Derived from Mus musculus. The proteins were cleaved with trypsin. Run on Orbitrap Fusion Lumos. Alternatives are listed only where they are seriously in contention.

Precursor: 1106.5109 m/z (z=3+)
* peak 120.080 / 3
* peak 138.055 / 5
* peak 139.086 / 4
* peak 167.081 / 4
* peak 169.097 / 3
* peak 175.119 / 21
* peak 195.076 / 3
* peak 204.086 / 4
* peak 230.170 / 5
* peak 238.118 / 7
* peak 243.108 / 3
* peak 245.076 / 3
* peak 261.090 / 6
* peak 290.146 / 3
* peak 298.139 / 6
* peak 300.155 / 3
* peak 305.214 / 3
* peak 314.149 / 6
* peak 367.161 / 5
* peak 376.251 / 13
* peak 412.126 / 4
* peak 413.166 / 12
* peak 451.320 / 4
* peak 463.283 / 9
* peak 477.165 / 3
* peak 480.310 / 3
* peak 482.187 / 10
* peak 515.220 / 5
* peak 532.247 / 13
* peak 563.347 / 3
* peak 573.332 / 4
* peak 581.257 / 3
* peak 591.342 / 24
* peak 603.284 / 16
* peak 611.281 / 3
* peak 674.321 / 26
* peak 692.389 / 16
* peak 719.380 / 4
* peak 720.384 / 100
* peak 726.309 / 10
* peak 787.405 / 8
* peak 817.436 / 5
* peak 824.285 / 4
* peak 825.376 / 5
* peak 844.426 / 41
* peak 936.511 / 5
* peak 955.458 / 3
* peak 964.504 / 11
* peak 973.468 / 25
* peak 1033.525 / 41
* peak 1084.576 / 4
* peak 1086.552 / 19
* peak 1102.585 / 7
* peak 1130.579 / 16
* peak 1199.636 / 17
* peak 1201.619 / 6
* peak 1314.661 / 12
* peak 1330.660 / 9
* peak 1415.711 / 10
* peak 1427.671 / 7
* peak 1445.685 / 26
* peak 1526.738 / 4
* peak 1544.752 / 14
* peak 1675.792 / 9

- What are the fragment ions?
  720.384 is b4 | 1033.525 is b7-H3PO4 | 844.426 is y8 | 1445.685 is b11-H3PO4 | 674.321 is y6 | 973.468 is y9 | 591.342 is b3 | 175.119 is y1 | 1086.552 is y10 | 1199.636 is y11 | 603.284 is y5 | 1130.579 is b8-H3PO4 | 692.389 is a4 | 1544.752 is y14 | 532.247 is y4 | 376.251 is b1 | 413.166 is internal-PAED | 1314.661 is y12 | 964.504 is b6 | 1415.711 is y13 | 1675.792 is y15 | 463.283 is b2 | 1330.660 is b10-H3PO4 | 787.405 is y7 | 298.139 is internal-PAE | 261.090 is internal-ME | 1201.619 is b9-H3PO4 | 817.436 is b5 | 515.220 is y4-NH3 | 936.511 is a6 | 412.126 is internal-PFS(+79.97) | 1526.738 is y14-H2O | 573.332 is b3-H2O | 169.097 is internal-PA | 305.214 is whole tag | 290.146 is y2 | 300.155 is internal-LEG | 477.165 is internal-METD | 243.108 is internal-NQ | 563.347 is a3 | 955.458 is y9-H2O | 245.076 is internal-ED | 120.080 is immonium F

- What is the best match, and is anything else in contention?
  1) (+304.21)-ASQEPFS(+79.97)PAEDVMETDLLEGLAANQDR (confident)